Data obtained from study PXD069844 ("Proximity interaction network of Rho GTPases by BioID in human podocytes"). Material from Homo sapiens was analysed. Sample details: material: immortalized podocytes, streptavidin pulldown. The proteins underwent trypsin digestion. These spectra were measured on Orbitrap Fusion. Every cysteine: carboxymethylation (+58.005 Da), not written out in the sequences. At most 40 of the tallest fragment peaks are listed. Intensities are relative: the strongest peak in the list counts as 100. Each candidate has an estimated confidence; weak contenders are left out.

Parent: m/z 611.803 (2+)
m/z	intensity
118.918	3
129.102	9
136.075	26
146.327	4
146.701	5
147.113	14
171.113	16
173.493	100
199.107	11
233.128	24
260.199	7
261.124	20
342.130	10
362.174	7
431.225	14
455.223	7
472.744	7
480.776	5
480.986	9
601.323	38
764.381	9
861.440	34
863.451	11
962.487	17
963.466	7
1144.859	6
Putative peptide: YPTPYPEDLK
ID confidence: 50%
Next best: YPTPYPDELK - 40%
Different peptides fit this precursor.
Measured neutral mass: 1221.591 Da
Ion assignments (first sequence):
y5	601.323
y7	861.440
Y immonium	136.075
a2	233.128
b2	261.124
y8	962.487
int. PT-CO	171.113
y7(2+)	431.225
y1	147.113
int. PT	199.107
int. PED	342.130
y6	764.381
y1-H2O	129.102
y8-H2O(2+)	472.744
b3	362.174
y2	260.199